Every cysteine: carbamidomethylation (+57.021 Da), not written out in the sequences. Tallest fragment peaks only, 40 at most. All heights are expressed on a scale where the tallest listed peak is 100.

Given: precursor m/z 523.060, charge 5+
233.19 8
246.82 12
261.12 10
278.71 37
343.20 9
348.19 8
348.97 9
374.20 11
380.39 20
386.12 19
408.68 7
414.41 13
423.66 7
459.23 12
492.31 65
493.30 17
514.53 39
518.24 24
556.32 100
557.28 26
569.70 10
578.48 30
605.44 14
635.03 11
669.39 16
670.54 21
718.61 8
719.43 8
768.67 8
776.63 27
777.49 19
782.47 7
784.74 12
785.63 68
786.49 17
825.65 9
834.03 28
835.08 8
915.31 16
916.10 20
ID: KEDRFDVHQLAN[+0.9840]DPYLLPHM[+15.9949]R
Certainty: 65%
Alternative assignments: KEDRFDVHQ[+0.9840]LANDPYLLPHM[+15.9949]R (20%)
Neutral mass: 2610.264 Da
Peak annotations for the leading candidate: 556.32 = y4, 785.63 = b13²⁺ or y19³⁺, 514.53 = b8²⁺, 278.71 = y4²⁺, 578.48 = b9²⁺, 834.03 = b14²⁺, 776.63 = b13-H2O²⁺, 557.28 = y4 iso1, 670.54 = b11²⁺, 915.31 = b15²⁺, 669.39 = y5, 459.23 = y3, 635.03 = b10²⁺, 423.66 = b10³⁺, 782.47 = y6

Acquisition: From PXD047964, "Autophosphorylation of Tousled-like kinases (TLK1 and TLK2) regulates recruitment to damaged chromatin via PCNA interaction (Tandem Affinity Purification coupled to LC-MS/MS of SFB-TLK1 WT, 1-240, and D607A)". Species: Homo sapiens. The proteins were cleaved with trypsin. Instrument for these spectra: Orbitrap Fusion Lumos. The fragment scans are low resolution (about ±0.5 m/z).